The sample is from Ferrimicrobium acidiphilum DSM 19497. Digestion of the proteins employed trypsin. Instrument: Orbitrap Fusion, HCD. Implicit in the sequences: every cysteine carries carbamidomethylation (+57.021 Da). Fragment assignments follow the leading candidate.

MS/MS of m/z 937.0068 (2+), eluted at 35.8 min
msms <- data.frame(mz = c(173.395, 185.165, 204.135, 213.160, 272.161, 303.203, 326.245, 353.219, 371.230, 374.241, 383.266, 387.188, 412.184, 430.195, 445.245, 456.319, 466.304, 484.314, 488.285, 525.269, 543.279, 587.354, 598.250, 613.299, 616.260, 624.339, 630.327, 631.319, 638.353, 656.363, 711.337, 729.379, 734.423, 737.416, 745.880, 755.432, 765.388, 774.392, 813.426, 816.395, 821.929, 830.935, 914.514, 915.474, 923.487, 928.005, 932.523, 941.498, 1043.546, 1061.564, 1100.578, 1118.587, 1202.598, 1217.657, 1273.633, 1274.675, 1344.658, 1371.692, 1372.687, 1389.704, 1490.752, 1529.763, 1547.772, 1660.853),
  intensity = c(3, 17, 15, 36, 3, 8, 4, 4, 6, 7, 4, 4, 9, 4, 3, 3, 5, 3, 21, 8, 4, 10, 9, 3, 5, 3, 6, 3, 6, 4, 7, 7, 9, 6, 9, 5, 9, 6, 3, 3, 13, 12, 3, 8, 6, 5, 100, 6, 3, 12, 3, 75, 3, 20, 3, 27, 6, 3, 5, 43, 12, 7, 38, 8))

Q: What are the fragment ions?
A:
204.14 y2
303.20 y3
374.24 y4
488.29 y5
587.35 y6
734.42 y7
932.52 y9
1061.56 y10
1118.59 y11
1217.66 y12
1274.68 y13
1389.70 y14
1490.75 y15
745.88 y15²⁺
1547.77 y16
774.39 y16²⁺
1660.85 y17
830.94 y17²⁺
213.16 b2
326.25 b3
383.27 b4
484.31 b5
656.36 b7
755.43 b8
941.50 b10
914.51 y9-H2O
1043.55 y10-H2O
1100.58 y11-H2O
1371.69 y14-H2O
1372.69 y14-NH3
1529.76 y16-H2O
765.39 y16-H2O²⁺
821.93 y17-H2O²⁺
466.30 b5-H2O
638.35 b7-H2O
737.42 b8-H2O
923.49 b10-H2O
185.17 a2
456.32 a5
928.01 parent-H2O²⁺
272.16 internal-IGT
387.19 internal-IGTN(+0.98)
445.25 internal-PTFV
630.33 internal-PTFVNA

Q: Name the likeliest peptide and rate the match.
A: VLIGTN(+0.98)GVGEPTFVNAVGK, 99%

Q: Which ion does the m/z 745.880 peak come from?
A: m/z 745.880 is due to y15²⁺, that is, the last 15 residues (TNGVGEPTFVNAVGK), charge 2+.

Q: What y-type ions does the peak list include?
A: y2, y3, y4, y5, y6, y7, y9, y10, y11, y12, y13, y14, y15, y16 and y17.